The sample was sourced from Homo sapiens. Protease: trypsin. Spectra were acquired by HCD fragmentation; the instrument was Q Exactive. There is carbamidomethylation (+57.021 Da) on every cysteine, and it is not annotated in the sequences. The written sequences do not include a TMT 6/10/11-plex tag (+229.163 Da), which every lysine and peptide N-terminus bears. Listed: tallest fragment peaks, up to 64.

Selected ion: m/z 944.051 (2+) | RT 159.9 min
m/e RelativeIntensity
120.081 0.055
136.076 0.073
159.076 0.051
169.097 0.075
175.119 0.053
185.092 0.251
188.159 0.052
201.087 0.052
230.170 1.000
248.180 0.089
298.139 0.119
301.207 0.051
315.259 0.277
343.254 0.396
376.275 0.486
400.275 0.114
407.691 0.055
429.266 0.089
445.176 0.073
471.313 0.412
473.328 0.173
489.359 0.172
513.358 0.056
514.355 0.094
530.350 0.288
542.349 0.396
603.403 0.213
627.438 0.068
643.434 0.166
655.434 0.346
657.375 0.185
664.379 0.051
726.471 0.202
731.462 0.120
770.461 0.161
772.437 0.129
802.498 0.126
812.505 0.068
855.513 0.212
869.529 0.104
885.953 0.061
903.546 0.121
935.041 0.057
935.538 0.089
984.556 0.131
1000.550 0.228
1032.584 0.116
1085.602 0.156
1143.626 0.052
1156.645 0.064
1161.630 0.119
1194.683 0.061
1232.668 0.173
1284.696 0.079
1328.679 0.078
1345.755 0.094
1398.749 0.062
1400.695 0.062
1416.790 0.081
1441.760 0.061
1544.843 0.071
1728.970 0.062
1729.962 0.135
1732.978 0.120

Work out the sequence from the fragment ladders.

The uncharged mass of the precursor at m/z 944.051 (2+) is 1886.087 Da.

Reading the y ions from the C-terminus, with water plus a proton (19.018) as the start:
y1 376.275: +357.257 = K(+229.16)
y2 489.359: +113.084 = L/I
y3 603.403: +114.044 = N
y4 731.462: +128.059 = Q
y5 802.498: +71.036 = A
y6 903.546: +101.048 = T
y7 1032.584: +129.038 = E
y8 1161.630: +129.046 = E
y9 1232.668: +71.038 = A
y10 1345.755: +113.087 = L/I
y11 1416.790: +71.035 = A
y12 1544.843: +128.053 = Q
The gap from the last y ion to the whole peptide (MH+) is 342.25, which corresponds to L/I with the terminal +229.16

Reading the b ions from the N-terminus, with a proton (1.007) as the start:
b1 343.254: +342.247 = L/I with the terminal +229.16
b2 471.313: +128.059 = Q
b3 542.349: +71.036 = A
b4 655.434: +113.085 = L/I
b5 726.471: +71.037 = A
b6 855.513: +129.042 = E
b7 984.556: +129.043 = E
b8 1085.602: +101.046 = T
b9 1156.645: +71.043 = A
b10 1284.696: +128.051 = Q
b11 1398.749: +114.053 = N
What remains between the final b ion and the whole peptide (MH+, less water)? 470.34 = a gap (could be K(+229.16) + L/I, in either order)

Peptide: IQALAEETAQNLK | calculated mass: 1886.088 Da. The steps do not tell L from I, so the letters chosen there are not shown by the ladders.

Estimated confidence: 0.99
Identified fragments: y1 = 376.275, y2 = 489.359, y3 = 603.403, y4 = 731.462, y5 = 802.498, y6 = 903.546, y7 = 1032.584, y8 = 1161.630, y9 = 1232.668, y10 = 1345.755, y11 = 1416.790, y12 = 1544.843, b1 = 343.254, b2 = 471.313, b3 = 542.349, b4 = 655.434, b5 = 726.471, b6 = 855.513, b7 = 984.556, b8 = 1085.602, b9 = 1156.645, b10 = 1284.696, b11 = 1398.749, y8-H2O = 1143.626, y10-H2O²⁺ = 664.379, a1 = 315.259, a3 = 514.355, a4 = 627.438, precursor-H2O²⁺ = 935.041, precursor-NH3²⁺ = 935.538, AE internal = 201.087, tag ion = 230.170